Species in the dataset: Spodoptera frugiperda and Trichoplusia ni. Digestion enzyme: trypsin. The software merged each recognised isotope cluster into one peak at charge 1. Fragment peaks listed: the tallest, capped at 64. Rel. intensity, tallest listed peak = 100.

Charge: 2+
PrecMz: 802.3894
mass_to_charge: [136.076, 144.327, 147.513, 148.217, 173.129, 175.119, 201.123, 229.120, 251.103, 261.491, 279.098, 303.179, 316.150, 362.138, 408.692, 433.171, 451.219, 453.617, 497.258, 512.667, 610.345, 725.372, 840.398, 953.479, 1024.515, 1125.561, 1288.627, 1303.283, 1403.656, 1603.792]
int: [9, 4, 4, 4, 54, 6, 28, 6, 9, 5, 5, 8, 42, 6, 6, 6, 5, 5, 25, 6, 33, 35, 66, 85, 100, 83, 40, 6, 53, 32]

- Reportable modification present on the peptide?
  No, none to report.

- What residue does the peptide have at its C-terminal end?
  The residue is arginine (R).

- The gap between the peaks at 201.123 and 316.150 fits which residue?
  The spacing comes out at 115.027. That corresponds to aspartate (D), residue mass 115.027.

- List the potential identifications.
  SIDYTALDDIGHGAR
Certainty: 99%

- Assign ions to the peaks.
  136.08 (immonium Y); 173.13 (a2); 175.12 (y1); 201.12 (b2); 229.12 (ID internal); 251.10 (DY-CO internal); 279.10 (DY internal); 303.18 (y3); 316.15 (b3); 497.26 (y5); 610.35 (y6); 725.37 (y7); 840.40 (y8); 953.48 (y9); 1024.52 (y10); 1125.56 (y11); 1288.63 (y12); 1403.66 (y13)

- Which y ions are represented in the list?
  y1, y3, y5, y6, y7, y8, y9, y10, y11, y12 and y13.

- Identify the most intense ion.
  The identity of the m/z 1024.515 peak is y10: the last 10 residues (ALDDIGHGAR), charge 1+.

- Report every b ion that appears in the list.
  b2 and b3.